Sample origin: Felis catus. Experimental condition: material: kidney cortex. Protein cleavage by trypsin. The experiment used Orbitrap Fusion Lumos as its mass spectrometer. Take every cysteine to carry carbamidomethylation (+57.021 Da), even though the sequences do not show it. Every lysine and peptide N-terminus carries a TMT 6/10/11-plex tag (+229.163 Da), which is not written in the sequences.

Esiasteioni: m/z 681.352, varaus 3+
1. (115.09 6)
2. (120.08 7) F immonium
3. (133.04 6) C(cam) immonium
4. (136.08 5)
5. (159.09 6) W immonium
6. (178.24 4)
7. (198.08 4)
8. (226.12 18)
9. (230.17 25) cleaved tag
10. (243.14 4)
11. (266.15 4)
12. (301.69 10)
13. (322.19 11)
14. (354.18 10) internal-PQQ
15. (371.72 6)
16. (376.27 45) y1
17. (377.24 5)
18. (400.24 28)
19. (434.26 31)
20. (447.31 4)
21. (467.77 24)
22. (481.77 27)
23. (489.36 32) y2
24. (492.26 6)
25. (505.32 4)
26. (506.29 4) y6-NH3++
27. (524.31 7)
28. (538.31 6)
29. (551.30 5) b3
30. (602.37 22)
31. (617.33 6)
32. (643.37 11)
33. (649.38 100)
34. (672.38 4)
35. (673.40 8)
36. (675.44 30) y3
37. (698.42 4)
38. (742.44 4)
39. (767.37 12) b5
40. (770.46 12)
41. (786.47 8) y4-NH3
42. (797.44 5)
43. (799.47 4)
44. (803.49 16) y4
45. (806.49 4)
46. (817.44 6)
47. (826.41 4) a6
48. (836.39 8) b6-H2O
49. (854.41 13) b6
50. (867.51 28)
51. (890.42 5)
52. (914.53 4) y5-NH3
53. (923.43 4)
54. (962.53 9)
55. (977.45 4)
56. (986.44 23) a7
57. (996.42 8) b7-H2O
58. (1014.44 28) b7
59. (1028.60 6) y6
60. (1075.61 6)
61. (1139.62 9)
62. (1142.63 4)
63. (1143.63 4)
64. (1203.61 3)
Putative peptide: SSFESSCPQQWIK [99%]
Formula: C85[13C]8H142N20[15N]2O27S
Monoisotopic mass: 2041.0345 Da
Cleavages seen: 8 of 12
Source protein: Cytochrome c oxidase assembly factor 6 (LOC101082948, A0ABI7YNJ9)
Protein positions: 38-50
Taxon: Felis catus
Stretches of unproven order: S1-F3, E4-S5, P8-Q9